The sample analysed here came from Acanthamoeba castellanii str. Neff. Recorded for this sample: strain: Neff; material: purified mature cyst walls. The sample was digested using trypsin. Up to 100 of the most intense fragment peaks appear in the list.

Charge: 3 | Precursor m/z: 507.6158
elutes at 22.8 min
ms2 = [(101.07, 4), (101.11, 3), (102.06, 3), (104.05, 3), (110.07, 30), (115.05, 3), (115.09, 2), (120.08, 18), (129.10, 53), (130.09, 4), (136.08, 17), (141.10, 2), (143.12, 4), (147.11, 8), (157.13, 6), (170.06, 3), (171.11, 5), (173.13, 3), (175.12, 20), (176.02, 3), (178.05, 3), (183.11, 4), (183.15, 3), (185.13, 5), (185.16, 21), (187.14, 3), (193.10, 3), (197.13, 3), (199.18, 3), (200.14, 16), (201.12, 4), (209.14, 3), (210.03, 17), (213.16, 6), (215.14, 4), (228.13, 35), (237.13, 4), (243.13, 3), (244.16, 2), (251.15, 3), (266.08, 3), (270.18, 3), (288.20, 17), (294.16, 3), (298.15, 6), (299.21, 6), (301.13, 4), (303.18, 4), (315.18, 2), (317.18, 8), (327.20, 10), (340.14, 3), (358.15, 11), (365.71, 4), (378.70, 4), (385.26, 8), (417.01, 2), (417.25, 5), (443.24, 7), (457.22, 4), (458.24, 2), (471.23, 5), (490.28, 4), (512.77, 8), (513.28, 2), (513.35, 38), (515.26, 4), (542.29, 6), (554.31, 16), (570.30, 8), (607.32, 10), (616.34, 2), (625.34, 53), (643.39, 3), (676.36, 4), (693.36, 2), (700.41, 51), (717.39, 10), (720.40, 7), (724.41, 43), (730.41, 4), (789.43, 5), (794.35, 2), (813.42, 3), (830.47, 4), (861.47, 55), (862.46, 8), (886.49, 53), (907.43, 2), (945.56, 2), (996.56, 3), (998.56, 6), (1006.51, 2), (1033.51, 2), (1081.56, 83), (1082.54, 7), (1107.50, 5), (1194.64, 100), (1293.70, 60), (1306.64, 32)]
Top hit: GGIVIGYHVAHELR 99%
Molecular formula: C69H109N21O18
Precursor mass error: -0.2 ppm
Intensity explained: 56%
Bonds covered: 12 of 13
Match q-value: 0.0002
Protein match: Phosphoribosyltransferase domain-containing protein (ACA1_183300, L8HAD1)
Order not shown by the fragments: none
Fragment annotation:
- 102.06: immonium E
- 110.07: immonium H
- 115.05: b2
- 136.08: immonium Y
- 143.12: int. GI-28
- 171.11: int. GI
- 175.12: y1
- 185.16: int. IV-28
- 200.14: a3
- 209.14: int. HV-28
- 213.16: int. IV
- 215.14: int. EL-28
- 228.13: b3
- 237.13: int. HV
- 243.13: int. EL
- 270.18: int. GIV
- 288.20: y2
- 299.21: a4
- 301.13: int. YH
- 327.20: b4
- 358.15: int. GYH
- 417.25: y3
- 457.22: int. GYHV
- 471.23: int. IGYH
- 512.77: y8(2+)
- 554.31: y4
- 625.34: y5
- 724.41: y6
- 861.47: y7
- 1081.56: y9
- 1194.64: y10
- 1293.70: y11